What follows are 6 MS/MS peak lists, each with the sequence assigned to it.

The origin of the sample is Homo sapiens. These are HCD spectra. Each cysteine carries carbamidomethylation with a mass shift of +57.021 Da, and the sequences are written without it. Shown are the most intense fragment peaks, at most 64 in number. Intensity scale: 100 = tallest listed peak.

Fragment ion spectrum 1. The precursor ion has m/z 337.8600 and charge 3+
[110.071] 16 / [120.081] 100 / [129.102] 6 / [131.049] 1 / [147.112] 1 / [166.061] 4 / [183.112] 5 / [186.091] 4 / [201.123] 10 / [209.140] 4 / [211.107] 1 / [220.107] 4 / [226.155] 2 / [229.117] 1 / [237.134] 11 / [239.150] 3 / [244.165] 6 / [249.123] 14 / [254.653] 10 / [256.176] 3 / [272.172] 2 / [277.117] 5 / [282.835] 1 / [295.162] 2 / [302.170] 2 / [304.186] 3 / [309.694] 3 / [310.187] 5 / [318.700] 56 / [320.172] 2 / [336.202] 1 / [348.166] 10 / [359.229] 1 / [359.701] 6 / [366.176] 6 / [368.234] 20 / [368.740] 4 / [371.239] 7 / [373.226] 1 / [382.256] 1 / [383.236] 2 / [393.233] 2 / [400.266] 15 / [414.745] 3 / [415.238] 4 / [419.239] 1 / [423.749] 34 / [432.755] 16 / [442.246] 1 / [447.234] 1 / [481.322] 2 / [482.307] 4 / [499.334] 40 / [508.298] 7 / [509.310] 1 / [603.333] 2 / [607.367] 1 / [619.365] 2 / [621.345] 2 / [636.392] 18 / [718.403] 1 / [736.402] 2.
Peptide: FEVHVRPK
Confidence: very likely, 90%
Fragment ions: immonium H (110.07), immonium F (120.08), y1-H2O (129.10), y1 (147.11), int. EV-CO (201.12), int. VH-CO (209.14), int. EV-H2O (211.11), y2-H2O (226.16), int. EV (229.12), int. VH (237.13), y2 (244.17), a2 (249.12), int. VR (256.18), b2 (277.12), y5-NH3²⁺ (310.19), y5²⁺ (318.70), int. VHV (336.20), int. EVH-H2O (348.17), int. EVH (366.18), y6²⁺ (368.23), y3-H2O (382.26), y3-NH3 (383.24), int. HVR (393.23), y3 (400.27), y7-H2O²⁺ (423.75), y7²⁺ (432.76), y4-H2O (481.32), y4-NH3 (482.31), y4 (499.33), y5-NH3 (619.37), y5 (636.39)

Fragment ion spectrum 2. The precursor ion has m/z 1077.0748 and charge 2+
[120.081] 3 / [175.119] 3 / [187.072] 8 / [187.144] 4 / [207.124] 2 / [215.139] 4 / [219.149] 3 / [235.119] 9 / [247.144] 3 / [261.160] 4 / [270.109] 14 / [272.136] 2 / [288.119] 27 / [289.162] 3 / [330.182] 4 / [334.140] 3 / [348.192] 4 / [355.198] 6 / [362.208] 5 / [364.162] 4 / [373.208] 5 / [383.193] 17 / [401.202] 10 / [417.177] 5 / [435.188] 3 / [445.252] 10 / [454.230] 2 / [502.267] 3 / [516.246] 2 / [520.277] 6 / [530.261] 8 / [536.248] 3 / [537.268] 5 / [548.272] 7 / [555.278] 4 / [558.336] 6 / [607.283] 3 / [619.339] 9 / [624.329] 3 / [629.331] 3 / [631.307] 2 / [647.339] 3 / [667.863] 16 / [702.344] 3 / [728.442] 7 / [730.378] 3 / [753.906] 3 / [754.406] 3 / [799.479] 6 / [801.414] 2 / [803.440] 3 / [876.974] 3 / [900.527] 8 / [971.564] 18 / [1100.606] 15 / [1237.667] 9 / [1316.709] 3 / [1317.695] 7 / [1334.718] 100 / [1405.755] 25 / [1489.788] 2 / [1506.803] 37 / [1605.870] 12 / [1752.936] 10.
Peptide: GETIFVTAPHEATAGIIGVNR
Confidence: near certain, 99%
Fragment ions: immonium F (120.08), y1 (175.12), b2 (187.07), int. TI-CO (187.14), int. PH-CO (207.12), int. TI (215.14), int. FV-CO (219.15), int. PH (235.12), int. FV (247.14), int. IF (261.16), b3-H2O (270.11), y2-NH3 (272.14), b3 (288.12), y2 (289.16), int. FVT-H2O (330.18), int. FVT (348.19), int. TIF (362.21), int. PHE (364.16), a4 (373.21), b4-H2O (383.19), b4 (401.20), y4 (445.25), a5 (520.28), b5-H2O (530.26), int. PHEAT (536.25), b5 (548.27), y5 (558.34), int. PHEATA (607.28), y12²⁺ (619.34), b6-H2O (629.33), b6 (647.34), y13²⁺ (667.86), y7 (728.44), b7-H2O (730.38), y15²⁺ (753.91), y15²⁺ isotope (754.41), y8 (799.48), b8-H2O (801.41), y16²⁺ (803.44), y17²⁺ (876.97), y9 (900.53), y10 (971.56), y11 (1100.61), y12 (1237.67), y13-H2O (1316.71), y13-NH3 (1317.70), y13 (1334.72), y14 (1405.76), y15-NH3 (1489.79), y15 (1506.80), y16 (1605.87), y17 (1752.94)

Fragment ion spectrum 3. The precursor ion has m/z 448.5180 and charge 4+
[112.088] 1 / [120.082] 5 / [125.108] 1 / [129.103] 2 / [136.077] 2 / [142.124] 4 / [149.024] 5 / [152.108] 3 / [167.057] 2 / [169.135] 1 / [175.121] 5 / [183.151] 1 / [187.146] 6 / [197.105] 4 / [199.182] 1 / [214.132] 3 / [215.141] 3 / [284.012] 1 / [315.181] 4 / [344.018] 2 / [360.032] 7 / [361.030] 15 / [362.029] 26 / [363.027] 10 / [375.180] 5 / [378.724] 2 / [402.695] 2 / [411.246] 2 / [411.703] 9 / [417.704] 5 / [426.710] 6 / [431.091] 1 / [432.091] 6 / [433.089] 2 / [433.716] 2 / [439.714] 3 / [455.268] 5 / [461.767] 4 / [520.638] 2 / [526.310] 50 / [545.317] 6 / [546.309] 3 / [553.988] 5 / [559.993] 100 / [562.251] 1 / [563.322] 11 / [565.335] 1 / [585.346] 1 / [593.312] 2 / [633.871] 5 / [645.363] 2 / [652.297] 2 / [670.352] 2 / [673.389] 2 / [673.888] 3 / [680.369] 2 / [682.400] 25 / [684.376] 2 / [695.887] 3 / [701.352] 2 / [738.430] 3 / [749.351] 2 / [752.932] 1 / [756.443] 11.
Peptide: LTGRPPSGIRPLSGNIR
Confidence: near certain, 99%
Fragment ions: immonium R-NH3 (112.09), y1 (175.12), a2 (187.15), int. GR (214.13), b2 (215.14), int. TGR (315.18), y7²⁺ (378.72), y13³⁺ (455.27), y15³⁺ (526.31), y5 (546.31), y16³⁺ (559.99), y11²⁺ (585.35), y12²⁺ (633.87), y13-H2O²⁺ (673.39), y13-NH3²⁺ (673.89), y13²⁺ (682.40), y7-H2O (738.43), y7 (756.44)

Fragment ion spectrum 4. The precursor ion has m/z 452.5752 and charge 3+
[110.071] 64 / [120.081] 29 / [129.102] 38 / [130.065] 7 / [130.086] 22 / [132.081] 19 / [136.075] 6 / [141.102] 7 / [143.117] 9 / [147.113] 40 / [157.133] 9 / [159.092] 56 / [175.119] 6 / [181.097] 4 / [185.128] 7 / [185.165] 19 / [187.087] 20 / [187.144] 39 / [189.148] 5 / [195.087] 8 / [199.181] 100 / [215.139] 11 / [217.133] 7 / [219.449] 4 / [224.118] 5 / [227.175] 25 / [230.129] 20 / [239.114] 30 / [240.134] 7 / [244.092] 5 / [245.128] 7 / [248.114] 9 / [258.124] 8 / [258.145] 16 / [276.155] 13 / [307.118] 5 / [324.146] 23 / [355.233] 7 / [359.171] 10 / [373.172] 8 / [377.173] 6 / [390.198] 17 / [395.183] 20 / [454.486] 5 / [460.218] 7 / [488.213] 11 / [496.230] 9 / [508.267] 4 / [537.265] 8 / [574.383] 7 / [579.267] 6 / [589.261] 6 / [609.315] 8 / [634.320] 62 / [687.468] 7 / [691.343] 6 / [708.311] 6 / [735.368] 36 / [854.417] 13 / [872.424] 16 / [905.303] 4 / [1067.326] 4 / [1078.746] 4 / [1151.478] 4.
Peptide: LLAWHTPFNEK
Confidence: near certain, 99%
Fragment ions: immonium H (110.07), immonium F (120.08), y1-H2O (129.10), y1-NH3 (130.09), y1 (147.11), int. LA-CO (157.13), immonium W (159.09), int. LA (185.13), y3-NH3²⁺ (187.09), a2 (199.18), int. PF-CO (217.13), b2 (227.18), int. AW-CO (230.13), int. HT (239.11), int. NE (244.09), int. PF (245.13), int. AW (258.12), y2-H2O (258.15), y2 (276.16), int. WH (324.15), int. PFN (359.17), y3-NH3 (373.17), y3 (390.20), int. AWH (395.18), int. TPFN (460.22), int. PFNE (488.21), int. AWHT (496.23), int. LAWH (508.27), y4 (537.27), y5 (634.32), y6 (735.37), y7-H2O (854.42), y7 (872.42)

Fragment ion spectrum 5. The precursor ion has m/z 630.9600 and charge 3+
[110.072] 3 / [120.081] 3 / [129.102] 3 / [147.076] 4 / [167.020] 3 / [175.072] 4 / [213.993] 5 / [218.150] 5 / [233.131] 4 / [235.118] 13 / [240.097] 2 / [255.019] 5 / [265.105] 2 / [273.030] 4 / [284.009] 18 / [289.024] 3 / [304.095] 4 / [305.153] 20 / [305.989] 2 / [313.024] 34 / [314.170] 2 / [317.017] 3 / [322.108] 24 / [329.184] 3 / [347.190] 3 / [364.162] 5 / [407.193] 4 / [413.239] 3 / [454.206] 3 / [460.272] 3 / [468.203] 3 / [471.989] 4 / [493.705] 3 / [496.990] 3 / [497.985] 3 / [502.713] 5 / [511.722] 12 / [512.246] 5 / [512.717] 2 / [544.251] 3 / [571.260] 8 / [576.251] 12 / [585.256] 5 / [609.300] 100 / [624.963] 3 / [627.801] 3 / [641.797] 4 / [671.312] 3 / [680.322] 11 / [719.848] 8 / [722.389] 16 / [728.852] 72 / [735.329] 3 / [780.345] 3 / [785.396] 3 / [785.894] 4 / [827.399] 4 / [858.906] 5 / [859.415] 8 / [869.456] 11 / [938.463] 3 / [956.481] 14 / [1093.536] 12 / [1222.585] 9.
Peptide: SSM[+15.9949]IPHEHSFLPSSYR
Confidence: very likely, 90%
Fragment ions: immonium H (110.07), immonium F (120.08), a2 (147.08), b2 (175.07), int. PH (235.12), b3-H2O (304.10), y5²⁺ (305.15), b3 (322.11), int. PHE (364.16), b8²⁺ (468.20), b9-H2O²⁺ (502.71), b9²⁺ (511.72), y4 (512.25), b10-H2O²⁺ (576.25), b10²⁺ (585.26), y5 (609.30), precursor-H2O³⁺ (624.96), b11²⁺ (641.80), y11-H2O²⁺ (671.31), y11²⁺ (680.32), y12-H2O²⁺ (719.85), y6 (722.39), y12²⁺ (728.85), b7-H2O (780.35), y13²⁺ (785.40), y13²⁺ isotope (785.89), y14²⁺ (858.91), y14²⁺ isotope (859.42), y7 (869.46), y8-H2O (938.46), y8 (956.48), y9 (1093.54), y10 (1222.59)

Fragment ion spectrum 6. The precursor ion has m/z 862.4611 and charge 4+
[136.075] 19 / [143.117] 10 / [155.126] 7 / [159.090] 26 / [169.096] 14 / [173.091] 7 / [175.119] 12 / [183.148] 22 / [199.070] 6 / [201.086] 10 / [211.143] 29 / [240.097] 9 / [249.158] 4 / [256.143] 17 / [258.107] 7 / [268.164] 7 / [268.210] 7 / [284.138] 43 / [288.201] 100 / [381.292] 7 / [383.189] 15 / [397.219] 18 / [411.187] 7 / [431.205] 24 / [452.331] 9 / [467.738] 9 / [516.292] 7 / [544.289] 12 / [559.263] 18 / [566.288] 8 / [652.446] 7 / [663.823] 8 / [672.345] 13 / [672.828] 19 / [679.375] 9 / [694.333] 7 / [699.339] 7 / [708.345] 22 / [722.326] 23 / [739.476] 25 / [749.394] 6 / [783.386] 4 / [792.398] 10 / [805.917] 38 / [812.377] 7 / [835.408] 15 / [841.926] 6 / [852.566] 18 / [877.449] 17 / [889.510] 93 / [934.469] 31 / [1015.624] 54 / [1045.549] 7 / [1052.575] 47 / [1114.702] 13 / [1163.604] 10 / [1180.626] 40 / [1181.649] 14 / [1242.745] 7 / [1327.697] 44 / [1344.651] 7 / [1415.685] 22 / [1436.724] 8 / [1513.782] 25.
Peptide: GGVQQDTILAEGLHFRIPWFQYPIIYDIR at M+1
Confidence: very likely, 90%
Fragment ions: immonium Y (136.08), immonium W (159.09), int. AE-CO (173.09), y1 (175.12), int. IP-CO (183.15), int. AE (201.09), int. IP (211.14), int. AEG-H2O (240.10), int. PW-CO (256.14), int. AEG (258.11), int. PW (284.14), y2 (288.20), int. IPW (397.22), int. PWF (431.21), int. IPWF (544.29), int. PWFQ (559.26), y4 (566.29), y5 (679.38), int. PWFQY (722.33), y12²⁺ (805.92), y7 (889.51), y8 (1052.58), y9-NH3 (1163.60), y9 (1180.63), y10 (1327.70), y11 (1513.78)